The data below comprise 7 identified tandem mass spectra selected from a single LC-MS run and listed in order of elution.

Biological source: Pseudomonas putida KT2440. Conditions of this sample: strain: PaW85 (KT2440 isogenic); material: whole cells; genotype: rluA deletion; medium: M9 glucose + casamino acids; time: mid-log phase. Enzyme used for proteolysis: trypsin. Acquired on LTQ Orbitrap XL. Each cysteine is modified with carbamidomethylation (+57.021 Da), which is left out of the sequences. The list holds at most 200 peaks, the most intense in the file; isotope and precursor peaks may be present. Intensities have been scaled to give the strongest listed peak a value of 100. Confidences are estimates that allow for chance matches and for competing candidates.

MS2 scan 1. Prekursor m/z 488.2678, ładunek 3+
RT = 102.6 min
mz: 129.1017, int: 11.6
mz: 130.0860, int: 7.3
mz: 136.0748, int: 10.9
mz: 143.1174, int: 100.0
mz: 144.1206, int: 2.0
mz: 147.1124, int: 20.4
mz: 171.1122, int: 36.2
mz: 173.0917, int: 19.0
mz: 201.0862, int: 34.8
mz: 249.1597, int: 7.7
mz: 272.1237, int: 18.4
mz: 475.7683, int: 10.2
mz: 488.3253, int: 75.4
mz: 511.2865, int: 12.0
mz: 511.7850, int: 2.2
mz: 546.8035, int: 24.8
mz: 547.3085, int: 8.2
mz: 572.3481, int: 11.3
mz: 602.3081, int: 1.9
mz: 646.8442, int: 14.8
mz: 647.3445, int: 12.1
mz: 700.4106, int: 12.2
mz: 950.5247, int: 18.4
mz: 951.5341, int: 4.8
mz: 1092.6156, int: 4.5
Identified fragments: a2 = 143.1174 | b2 = 171.1122 | internal AE = 201.0862 | y11(2+) = 546.8035 | y1 = 147.1124 | internal AE-CO = 173.0917 | internal AEA = 272.1237 | y9 = 950.5247 | y13(2+) = 646.8442 | y13(2+) M+1 = 647.3445 | y10(2+) = 511.2865 | y1-H2O = 129.1017 | y9(2+) = 475.7683 | y11(2+) M+1 = 547.3085 | y1-NH3 = 130.0860 | y9 M+1 = 951.5341 | y10(2+) M+1 = 511.7850 | a2 M+1 = 144.1206
Interpretation: AVAEAAGGSFKDIVK
Confidence: good
Chemical formula: C65H107N17O21
Organism: Pseudomonas putida

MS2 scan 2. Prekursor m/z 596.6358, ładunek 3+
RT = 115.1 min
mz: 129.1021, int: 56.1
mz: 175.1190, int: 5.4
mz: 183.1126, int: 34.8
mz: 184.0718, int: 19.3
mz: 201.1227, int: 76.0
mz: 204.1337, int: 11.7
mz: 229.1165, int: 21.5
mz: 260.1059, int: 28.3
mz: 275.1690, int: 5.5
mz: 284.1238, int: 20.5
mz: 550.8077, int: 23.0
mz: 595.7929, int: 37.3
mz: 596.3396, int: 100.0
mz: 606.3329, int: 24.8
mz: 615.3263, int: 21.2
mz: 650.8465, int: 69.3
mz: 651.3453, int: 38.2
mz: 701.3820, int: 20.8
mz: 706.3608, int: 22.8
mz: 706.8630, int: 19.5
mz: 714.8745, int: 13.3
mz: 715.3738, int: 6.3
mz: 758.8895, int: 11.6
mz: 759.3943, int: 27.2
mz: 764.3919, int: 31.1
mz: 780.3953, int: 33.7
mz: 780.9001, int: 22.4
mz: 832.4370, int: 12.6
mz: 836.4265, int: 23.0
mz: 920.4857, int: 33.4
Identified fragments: a2 = 201.1227 | y15(2+) = 650.8465 | y1-H2O = 129.1021 | y15(2+) M+1 = 651.3453 | y17(2+) = 780.3953 | internal MQ = 260.1059 | y9 = 759.3943 | y13(2+) = 550.8077 | y16-NH3(2+) = 706.3608 | y17(2+) M+1 = 780.9001 | b2 = 229.1165 | y14(2+) = 615.3263 | y16-NH3(2+) M+1 = 706.8630 | y16(2+) = 714.8745 | y2 = 204.1337 | y16(2+) M+1 = 715.3738 | y3 = 275.1690
Interpretation: EVMQAEAAAKAEAAAAAGK
Confidence: good
Chemical formula: C74H126N22O27S
Organism: Pseudomonas putida

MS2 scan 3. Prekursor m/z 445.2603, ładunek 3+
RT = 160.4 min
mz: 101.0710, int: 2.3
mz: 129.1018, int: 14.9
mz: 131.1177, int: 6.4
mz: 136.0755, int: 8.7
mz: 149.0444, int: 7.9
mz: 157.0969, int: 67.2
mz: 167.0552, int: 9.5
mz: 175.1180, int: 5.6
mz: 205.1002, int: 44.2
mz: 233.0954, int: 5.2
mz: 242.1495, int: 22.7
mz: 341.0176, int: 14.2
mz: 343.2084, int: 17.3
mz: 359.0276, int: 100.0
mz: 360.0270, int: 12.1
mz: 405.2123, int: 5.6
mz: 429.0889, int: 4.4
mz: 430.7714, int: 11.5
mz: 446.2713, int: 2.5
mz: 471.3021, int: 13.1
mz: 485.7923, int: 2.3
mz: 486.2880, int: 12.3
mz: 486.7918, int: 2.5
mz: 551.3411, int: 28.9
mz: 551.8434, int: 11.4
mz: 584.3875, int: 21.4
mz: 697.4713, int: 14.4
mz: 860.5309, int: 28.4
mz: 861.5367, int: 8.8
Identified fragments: a2 = 205.1002 | y9(2+) = 551.3411 | y7 = 860.5309 | internal LQ = 242.1495 | y5 = 584.3875 | y3 = 343.2084 | y6 = 697.4713 | y4 = 471.3021 | y8-NH3(2+) = 486.2880 | y7(2+) = 430.7714 | y9(2+) M+1 = 551.8434 | y7 M+1 = 861.5367 | immonium Y = 136.0755 | internal LQY = 405.2123 | y1 = 175.1180 | b2 = 233.0954 | y8-NH3(2+) M+1 = 486.7918 | immonium Q = 101.0710
Interpretation: TMLQYLLKPAR
Confidence: firm
Chemical formula: C61H104N16O15S
Organism: Pseudomonas putida

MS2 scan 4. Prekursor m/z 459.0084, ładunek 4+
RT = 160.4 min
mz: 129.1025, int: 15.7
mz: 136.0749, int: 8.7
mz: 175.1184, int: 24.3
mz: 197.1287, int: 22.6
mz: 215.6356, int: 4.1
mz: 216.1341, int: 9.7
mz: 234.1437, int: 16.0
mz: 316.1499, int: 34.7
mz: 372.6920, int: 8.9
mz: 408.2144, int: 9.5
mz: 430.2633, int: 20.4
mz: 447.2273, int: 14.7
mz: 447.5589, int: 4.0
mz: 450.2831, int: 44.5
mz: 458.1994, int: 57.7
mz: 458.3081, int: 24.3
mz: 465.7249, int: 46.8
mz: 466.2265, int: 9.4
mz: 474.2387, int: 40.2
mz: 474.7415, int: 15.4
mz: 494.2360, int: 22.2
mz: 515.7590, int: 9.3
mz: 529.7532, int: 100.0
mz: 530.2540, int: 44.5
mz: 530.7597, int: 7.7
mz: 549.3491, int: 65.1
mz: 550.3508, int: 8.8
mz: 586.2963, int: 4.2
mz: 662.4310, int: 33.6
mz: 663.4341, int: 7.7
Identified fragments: b10(2+) = 529.7532 | y4 = 549.3491 | b9(2+) = 465.7249 | b10(2+) M+1 = 530.2540 | y3 = 450.2831 | b6(2+) = 316.1499 | y5 = 662.4310 | y1 = 175.1184 | b5 = 494.2360 | b8(2+) = 408.2144 | b9(2+) M+1 = 466.2265 | b7(2+) = 372.6920 | y4 M+1 = 550.3508 | b10(2+) M+2 = 530.7597 | y5 M+1 = 663.4341 | b11(2+) = 586.2963
Interpretation: HGDALHLADQILVFKR
Confidence: firm
Chemical formula: C83H133N25O22
Organism: Pseudomonas putida

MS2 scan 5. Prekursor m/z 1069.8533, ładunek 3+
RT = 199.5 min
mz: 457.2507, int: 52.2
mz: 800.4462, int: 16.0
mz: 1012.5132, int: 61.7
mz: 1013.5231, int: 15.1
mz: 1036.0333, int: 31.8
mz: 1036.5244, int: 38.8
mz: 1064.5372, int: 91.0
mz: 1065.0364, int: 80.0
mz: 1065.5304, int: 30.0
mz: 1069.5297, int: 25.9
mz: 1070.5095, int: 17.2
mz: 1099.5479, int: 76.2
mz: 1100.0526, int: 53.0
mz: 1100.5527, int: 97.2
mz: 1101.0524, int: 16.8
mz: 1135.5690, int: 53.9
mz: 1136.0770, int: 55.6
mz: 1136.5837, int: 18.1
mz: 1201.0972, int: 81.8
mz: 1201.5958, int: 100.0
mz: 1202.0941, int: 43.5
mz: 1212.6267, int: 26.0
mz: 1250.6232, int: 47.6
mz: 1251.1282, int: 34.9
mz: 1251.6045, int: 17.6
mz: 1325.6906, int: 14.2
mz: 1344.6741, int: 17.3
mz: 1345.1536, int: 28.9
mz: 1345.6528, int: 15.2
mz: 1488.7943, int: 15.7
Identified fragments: y24(2+) M+1 = 1201.5958 | y11 M+1 = 1100.5527 | y21(2+) = 1064.5372 | y24(2+) = 1201.0972 | y21(2+) M+1 = 1065.0364 | y11 = 1099.5479 | y10 = 1012.5132 | y23(2+) M+1 = 1136.0770 | y23(2+) = 1135.5690 | y4 = 457.2507 | y25(2+) = 1250.6232 | y24(2+) M+2 = 1202.0941 | y25(2+) M+1 = 1251.1282 | y20(2+) = 1036.0333 | y21(2+) M+2 = 1065.5304 | y12 = 1212.6267 | y23(2+) M+2 = 1136.5837 | y27(2+) = 1344.6741 | y8 = 800.4462 | y14 = 1488.7943 | y10 M+1 = 1013.5231 | y13 = 1325.6906
Interpretation: FGVSEGMVMAAGPGGEEIYLLSPDSGAKPGQR
Confidence: good
Chemical formula: C139H219N37O46S2
Organism: Pseudomonas putida

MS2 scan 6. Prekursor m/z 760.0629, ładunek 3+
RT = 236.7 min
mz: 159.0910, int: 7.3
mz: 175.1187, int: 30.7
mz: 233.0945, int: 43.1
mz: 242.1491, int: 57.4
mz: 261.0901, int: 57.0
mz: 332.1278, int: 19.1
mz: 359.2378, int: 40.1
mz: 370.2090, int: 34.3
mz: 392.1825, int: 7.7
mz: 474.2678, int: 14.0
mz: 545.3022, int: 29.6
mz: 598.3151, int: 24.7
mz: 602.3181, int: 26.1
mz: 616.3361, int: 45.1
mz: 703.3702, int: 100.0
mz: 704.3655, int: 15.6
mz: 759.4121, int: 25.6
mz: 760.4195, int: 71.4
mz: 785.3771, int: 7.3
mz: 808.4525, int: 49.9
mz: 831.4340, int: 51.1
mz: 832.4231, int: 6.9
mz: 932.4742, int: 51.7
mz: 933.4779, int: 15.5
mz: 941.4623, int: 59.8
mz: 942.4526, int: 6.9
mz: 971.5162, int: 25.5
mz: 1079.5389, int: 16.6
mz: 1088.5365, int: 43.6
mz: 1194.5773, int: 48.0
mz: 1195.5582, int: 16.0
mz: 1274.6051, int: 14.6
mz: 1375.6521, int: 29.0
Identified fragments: y7 = 703.3702 | b2 = 242.1491 | y9 = 932.4742 | y8 = 831.4340 | b7 = 808.4525 | y11 = 1194.5773 | y6 = 616.3361 | y3 = 359.2378 | b3 = 370.2090 | y1 = 175.1187 | y5 = 545.3022 | internal PIYID = 602.3181 | b8 = 971.5162 | b5 = 598.3151 | y10 = 1079.5389 | y9 M+1 = 933.4779 | y4 = 474.2678 | internal YID = 392.1825 | y15-NH3(2+) = 832.4231
Interpretation: IQQLDPIYIDFTQSAADALR
Confidence: firm
Chemical formula: C102H160N26O33
Organism: Pseudomonas putida

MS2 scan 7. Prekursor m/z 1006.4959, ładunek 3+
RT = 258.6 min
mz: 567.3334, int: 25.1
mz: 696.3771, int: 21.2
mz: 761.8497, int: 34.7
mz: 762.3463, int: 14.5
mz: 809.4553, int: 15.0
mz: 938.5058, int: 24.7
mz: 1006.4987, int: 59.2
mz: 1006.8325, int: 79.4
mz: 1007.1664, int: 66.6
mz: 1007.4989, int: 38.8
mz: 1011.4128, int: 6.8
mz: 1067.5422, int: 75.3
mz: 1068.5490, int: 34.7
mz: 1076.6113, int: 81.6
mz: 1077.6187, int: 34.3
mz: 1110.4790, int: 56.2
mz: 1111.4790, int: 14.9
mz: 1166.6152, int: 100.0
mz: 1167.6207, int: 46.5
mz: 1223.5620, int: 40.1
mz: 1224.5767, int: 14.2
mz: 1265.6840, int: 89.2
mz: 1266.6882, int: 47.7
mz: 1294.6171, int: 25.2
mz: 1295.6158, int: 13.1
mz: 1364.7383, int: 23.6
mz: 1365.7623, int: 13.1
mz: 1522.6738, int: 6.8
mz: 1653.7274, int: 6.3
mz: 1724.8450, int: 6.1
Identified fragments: y10 = 1166.6152 | y11 = 1265.6840 | parent(3+) M+1 = 1006.8325 | y9 = 1067.5422 | parent(3+) M+2 = 1007.1664 | parent(3+) = 1006.4987 | b10 = 1110.4790 | y11 M+1 = 1266.6882 | y10 M+1 = 1167.6207 | b11 = 1223.5620 | parent(3+) M+3 = 1007.4989 | b16(2+) = 761.8497 | y9 M+1 = 1068.5490 | b12 = 1294.6171 | y5 = 567.3334 | y8 = 938.5058 | y12 = 1364.7383 | y6 = 696.3771 | y7 = 809.4553 | b10 M+1 = 1111.4790 | b16(2+) M+1 = 762.3463 | b12 M+1 = 1295.6158 | b9 = 1011.4128 | b16 = 1522.6738 | b17 = 1653.7274
Interpretation: AYDADRDGFVIAGGGGMVVVEELEHALAR
Confidence: good
Chemical formula: C131H205N37O43S
Organism: Pseudomonas putida